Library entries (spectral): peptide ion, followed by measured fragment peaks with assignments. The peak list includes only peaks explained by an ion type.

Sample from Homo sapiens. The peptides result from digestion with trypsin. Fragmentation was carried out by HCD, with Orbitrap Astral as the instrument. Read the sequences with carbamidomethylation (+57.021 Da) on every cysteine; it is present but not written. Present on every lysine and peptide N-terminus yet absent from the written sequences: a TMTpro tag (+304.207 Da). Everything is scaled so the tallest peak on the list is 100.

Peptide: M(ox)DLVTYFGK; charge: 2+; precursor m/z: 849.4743
120.081 8 imm. F
136.075 10 imm. Y
305.215 35 whole tag
451.319 48 y1+
452.249 11 b1+
503.279 77 b2-CH4SO+
508.341 73 y2+
567.275 37 b2+
616.361 56 b3-CH4SO+
652.361 6 a3+
655.410 61 y3+
680.359 28 b3+
715.429 51 b4-CH4SO+
751.437 9 a4+
779.431 26 b4+
816.482 36 b5-CH4SO+
817.475 100 precursor-CH4SO++
880.475 12 b5+
919.523 55 y5+
979.542 19 b6-CH4SO+
1018.587 17 y6+
1126.610 18 b7-CH4SO+
1131.668 20 y7+
1246.703 6 y8+
ID confidence: confident

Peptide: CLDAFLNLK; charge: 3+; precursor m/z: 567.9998
120.080 85 imm. F
451.318 59 y1+
465.246 24 b1+
678.441 92 y3+
693.358 100 b3+
764.395 63 b4+
893.445 45 b5-H2O+
911.455 62 b5+
ID confidence: confident

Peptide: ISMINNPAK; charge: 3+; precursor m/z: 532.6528
305.213 34 whole tag
310.206 35 y3++
415.744 27 y5-NH3++
418.301 22 b1+
451.318 74 y1+
487.323 19 b2-H2O+
504.344 61 y2-H2O+
505.327 30 b2+
522.355 99 y2+
618.358 18 b3-H2O+
619.408 100 y3+
636.371 43 b3+
749.458 62 b4+
863.492 48 b5+
ID confidence: confident

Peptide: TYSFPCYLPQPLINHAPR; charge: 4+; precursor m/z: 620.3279
110.071 19 imm. H
120.080 100 imm. F
136.075 18 imm. Y
183.149 7 int LP-CO
198.124 6 int PQ-CO
211.143 8 int LP
226.119 19 int PQ
230.095 17 int PC-CO
258.091 25 int PC
272.172 11 y2+
343.208 12 y3+
406.260 15 b1+
421.153 20 int PCY
436.229 8 int INHA
437.186 6 int CYL
459.270 16 y8++
480.268 11 y4+
534.237 14 int PCYL
559.294 19 y14+++
569.326 28 b2+
594.306 10 y5+
628.362 10 y11++
638.347 30 b3-H2O+
656.358 40 b3+
707.391 18 y6+
785.417 8 b4-H2O+
803.421 31 b4+
838.436 20 y14++
917.528 50 y8+
1142.638 34 y10+
ID confidence: confident